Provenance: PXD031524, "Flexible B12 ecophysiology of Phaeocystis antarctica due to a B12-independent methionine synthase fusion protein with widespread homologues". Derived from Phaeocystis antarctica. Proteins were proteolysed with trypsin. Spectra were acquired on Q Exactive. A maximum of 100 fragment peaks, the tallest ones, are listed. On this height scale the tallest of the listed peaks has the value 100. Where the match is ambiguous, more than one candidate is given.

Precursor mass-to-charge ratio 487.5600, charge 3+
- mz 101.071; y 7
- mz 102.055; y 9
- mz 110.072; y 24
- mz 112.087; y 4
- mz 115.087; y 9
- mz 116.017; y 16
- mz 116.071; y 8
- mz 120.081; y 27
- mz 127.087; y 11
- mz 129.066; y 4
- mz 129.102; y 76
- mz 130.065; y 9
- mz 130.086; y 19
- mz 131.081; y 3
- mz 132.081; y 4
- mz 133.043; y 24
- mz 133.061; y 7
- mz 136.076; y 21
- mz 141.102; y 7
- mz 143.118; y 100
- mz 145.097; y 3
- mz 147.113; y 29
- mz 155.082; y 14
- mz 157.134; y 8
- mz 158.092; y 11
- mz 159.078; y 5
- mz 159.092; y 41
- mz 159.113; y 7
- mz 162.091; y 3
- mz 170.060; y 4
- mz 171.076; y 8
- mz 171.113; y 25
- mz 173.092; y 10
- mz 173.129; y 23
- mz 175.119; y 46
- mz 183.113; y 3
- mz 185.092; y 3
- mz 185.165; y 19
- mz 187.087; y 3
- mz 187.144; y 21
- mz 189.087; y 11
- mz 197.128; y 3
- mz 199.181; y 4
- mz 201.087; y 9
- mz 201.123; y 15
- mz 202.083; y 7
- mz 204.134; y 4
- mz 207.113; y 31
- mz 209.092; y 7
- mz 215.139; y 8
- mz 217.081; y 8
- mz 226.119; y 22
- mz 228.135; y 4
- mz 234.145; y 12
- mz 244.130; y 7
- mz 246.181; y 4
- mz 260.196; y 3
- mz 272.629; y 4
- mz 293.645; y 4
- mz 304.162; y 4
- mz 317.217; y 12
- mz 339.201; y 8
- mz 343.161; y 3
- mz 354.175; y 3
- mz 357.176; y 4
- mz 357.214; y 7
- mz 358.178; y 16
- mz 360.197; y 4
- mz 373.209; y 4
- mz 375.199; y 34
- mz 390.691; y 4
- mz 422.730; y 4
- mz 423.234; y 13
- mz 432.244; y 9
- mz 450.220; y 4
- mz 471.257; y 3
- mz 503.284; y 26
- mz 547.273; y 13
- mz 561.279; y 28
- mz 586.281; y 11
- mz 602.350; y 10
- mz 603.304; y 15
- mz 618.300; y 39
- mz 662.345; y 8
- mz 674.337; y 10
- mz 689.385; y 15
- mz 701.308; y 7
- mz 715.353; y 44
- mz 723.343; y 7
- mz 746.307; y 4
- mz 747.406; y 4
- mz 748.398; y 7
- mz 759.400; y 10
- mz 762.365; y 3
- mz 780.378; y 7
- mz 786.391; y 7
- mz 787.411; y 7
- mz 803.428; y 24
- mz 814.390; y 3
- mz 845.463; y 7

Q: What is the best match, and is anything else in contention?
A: DKLNDC[+57.0215]PGWAER [99%]

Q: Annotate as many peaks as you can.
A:
175.12  y1
304.16  y2
375.20  y3
561.28  y4
618.30  y5
715.35  y6
358.18  y6²⁺
244.13  b2
357.21  b3
471.26  b4
586.28  b5
293.65  b5²⁺
158.09  y1-NH3
272.63  y4-NH3²⁺
226.12  b2-H2O
339.20  b3-H2O
343.16  internal-LND
102.06  E immonium
112.09  R-NH3 immonium
133.04  C(cam) immonium
159.09  W immonium

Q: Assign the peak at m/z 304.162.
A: The annotation at m/z 304.162 is y2, which stands for the last 2 residues (ER), charge 1+.

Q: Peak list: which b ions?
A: b2, b3, b4 and b5.

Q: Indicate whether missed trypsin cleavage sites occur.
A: 1, namely after K2.